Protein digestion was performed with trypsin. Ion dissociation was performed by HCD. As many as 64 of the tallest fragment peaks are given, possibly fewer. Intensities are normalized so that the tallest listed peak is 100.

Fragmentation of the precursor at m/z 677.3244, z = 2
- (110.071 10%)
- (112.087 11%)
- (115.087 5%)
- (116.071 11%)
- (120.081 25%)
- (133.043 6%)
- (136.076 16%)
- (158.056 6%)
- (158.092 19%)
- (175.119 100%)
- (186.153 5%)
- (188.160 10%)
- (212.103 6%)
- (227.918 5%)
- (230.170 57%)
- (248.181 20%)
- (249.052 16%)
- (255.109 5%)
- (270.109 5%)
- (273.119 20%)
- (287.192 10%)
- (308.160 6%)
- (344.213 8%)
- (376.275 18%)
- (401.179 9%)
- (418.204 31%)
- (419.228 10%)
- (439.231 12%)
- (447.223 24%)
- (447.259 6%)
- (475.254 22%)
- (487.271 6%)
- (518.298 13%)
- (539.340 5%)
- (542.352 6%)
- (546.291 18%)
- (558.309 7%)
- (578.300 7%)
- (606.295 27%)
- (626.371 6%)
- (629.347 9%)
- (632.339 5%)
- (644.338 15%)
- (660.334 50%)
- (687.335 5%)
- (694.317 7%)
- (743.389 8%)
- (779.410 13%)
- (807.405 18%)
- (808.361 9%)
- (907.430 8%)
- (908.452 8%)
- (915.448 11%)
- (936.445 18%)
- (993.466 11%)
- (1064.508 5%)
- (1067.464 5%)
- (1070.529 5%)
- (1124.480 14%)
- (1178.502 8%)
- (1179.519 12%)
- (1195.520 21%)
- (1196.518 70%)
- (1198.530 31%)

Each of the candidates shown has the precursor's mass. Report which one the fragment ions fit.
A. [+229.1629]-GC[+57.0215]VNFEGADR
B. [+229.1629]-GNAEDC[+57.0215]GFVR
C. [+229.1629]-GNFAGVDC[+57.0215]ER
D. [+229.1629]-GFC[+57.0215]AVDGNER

[+229.1629]-GC[+57.0215]VNFEGADR, listed as A. Matches (b and y ions) = 14 for A, 4 for B, 4 for C and 6 for D.

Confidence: secure, 99%
Marked peaks: 175.12 -> y1 +R, 418.20 -> y4 +GAD, 694.32 -> y6 +FE, 808.36 -> y7 +N, 907.43 -> y8 +V, 1067.46 -> y9 +C[+57.0215], 287.19 -> b1 +[+229.1629]-G, 447.22 -> b2 +C[+57.0215], 546.29 -> b3 +V, 660.33 -> b4 +N, 807.41 -> b5 +F, 936.45 -> b6 +E, 993.47 -> b7 +G, 1064.51 -> b8 +A, 158.09 -> y1-NH3, 273.12 -> y2-NH3, 401.18 -> y4-NH3, 419.23 -> a2, 518.30 -> a3, 632.34 -> a4, 779.41 -> a5, 908.45 -> a6, 112.09 -> imm. R-NH3, 120.08 -> imm. F, 133.04 -> imm. C(cam), 230.17 -> intact tag